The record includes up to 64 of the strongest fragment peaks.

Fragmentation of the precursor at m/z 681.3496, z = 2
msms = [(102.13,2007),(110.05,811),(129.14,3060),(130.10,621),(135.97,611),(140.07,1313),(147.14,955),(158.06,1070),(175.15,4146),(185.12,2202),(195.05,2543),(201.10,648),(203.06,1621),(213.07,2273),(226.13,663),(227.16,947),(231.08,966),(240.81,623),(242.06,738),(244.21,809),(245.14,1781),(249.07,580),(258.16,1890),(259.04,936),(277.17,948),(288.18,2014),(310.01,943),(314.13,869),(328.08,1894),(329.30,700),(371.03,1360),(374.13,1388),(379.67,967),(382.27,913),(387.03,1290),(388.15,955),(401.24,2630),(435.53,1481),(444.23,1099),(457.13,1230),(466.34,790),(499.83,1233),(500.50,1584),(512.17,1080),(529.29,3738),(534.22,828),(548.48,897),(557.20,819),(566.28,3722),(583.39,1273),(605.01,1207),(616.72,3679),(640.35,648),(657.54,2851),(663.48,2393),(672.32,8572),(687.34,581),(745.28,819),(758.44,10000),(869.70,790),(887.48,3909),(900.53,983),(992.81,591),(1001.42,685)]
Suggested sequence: ETDEETKQILR
ID confidence: 0.99
Modifications: none | Molecular formula: C56H96N16O23 | Theoretical neutral mass: 1360.6834 Da | Mass error: +0.9 ppm | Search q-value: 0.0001 | Stretches of unproven order: D3-E4
Peak identities:
mz,ion
175.15,y1
288.18,y2
401.24,y3
529.29,y4
657.54,y5
758.44,y6
379.67,y6++
887.48,y7
444.23,y7++
566.28,y9++
616.72,y10++
231.08,b2
158.06,y1-NH3
640.35,y5-NH3
213.07,b2-H2O
328.08,b3-H2O
457.13,b4-H2O
687.34,b6-H2O
102.13,a1
203.06,a2
672.32,precursor-H2O++

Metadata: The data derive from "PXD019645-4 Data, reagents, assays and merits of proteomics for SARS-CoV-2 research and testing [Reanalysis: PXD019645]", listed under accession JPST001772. Cleaved with trypsin. Acquisition was done on Orbitrap Fusion Lumos. Fragment m/z values are accurate only to about 0.5.